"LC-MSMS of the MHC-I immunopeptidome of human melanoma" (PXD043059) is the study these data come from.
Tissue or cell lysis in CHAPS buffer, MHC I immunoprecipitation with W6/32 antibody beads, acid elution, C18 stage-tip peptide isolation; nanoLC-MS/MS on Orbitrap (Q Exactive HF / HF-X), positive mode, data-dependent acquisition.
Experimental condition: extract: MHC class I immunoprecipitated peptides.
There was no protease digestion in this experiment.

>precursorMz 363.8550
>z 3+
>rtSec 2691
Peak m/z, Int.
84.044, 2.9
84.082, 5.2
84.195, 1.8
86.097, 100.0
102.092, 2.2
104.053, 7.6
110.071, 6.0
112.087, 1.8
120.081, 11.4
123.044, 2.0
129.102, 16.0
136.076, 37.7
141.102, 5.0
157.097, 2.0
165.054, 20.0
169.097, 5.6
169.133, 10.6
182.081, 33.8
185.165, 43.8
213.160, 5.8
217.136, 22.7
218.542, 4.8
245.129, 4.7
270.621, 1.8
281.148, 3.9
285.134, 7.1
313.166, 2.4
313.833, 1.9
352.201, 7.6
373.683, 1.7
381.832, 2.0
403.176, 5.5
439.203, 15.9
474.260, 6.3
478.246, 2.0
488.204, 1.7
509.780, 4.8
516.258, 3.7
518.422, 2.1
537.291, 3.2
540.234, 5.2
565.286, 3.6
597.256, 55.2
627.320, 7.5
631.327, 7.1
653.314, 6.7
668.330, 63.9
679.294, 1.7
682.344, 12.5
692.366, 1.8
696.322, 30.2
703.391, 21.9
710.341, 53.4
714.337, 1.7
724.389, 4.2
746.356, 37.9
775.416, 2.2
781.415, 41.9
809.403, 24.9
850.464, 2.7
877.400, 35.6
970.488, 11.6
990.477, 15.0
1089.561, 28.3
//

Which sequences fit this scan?
VIMDRHGVY (secure, 99%)

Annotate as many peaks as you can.
86.097 -> imm L/I, 104.053 -> imm M, 110.071 -> imm H, 112.087 -> imm R-NH3, 129.102 -> int(GV-CO), 136.076 -> imm Y, 157.097 -> int(GV), 182.081 -> y1, 185.165 -> a2, 213.160 -> b2, 281.148 -> y2, 373.683 -> y6++, 403.176 -> int(MDR), 439.203 -> y7++, 516.258 -> int(IMDR), 540.234 -> int(MDRH), 631.327 -> y5, 746.356 -> y6, 781.415 -> a7, 809.403 -> b7, 877.400 -> y7, 990.477 -> y8

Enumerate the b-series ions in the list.
b2 and b7.

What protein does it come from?
E3 ubiquitin-protein ligase TRIM63 (TRIM63, Q969Q1), residues 82 to 90.